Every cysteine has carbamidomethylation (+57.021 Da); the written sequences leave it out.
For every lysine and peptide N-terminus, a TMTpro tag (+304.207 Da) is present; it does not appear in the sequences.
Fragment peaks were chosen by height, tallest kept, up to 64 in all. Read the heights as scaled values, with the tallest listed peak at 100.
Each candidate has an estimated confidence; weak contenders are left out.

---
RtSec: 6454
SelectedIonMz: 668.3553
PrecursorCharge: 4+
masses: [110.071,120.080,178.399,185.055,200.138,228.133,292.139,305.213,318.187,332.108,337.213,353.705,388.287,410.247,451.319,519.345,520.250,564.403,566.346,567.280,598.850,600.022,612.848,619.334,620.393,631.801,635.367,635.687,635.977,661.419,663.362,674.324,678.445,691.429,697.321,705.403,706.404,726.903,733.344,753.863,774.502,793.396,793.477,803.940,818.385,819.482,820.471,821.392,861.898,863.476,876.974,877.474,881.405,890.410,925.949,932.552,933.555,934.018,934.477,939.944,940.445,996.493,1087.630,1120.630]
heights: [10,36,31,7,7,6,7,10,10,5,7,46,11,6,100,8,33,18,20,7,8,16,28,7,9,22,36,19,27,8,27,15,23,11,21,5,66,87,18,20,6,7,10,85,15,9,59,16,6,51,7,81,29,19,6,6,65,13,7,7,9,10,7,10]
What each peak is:
y1	451.319
y2	566.346
y3	733.344
b2	519.345
b3	620.393
b4	691.429
b5	820.471
b6	933.555
b8	1087.630
b9++	612.848
b11++	726.903
b13++	803.940
b14++	877.474
b15++	934.018
y3-H3PO4	635.367
y3-H3PO4++	318.187
y4-H3PO4	706.404
y4-H3PO4++	353.705
y5-H3PO4	819.482
y5-H3PO4++	410.247
y8-H3PO4	1120.630
y14-H3PO4++	876.974
internal PGH	292.139
internal PGHLD	520.250
Imm-H	110.071
Imm-F	120.080
tag ion	305.213
Rank 1: TITAEIPGHLDPGFLAS[Phospho]DK
Conf.: 99%
Mods: phosphorylation on S17
Elemental formula: C105[13C]14H191N24[15N]4O38P
Monoisotopic mass: 2669.3963 Da
Error: -1.6 ppm
Share of listed intensity explained: 63%
Bond coverage: 14 of 18
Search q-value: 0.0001
Protein: Isoform 2 of Protein ARK2N (ARK2N, Q96B23-2)
Residues: 232-250
Organism: Homo sapiens

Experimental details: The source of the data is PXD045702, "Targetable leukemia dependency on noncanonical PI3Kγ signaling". The sample was sourced from Homo sapiens. The protease here was trypsin. Note that the data were acquired on Orbitrap Fusion Lumos with HCD fragmentation.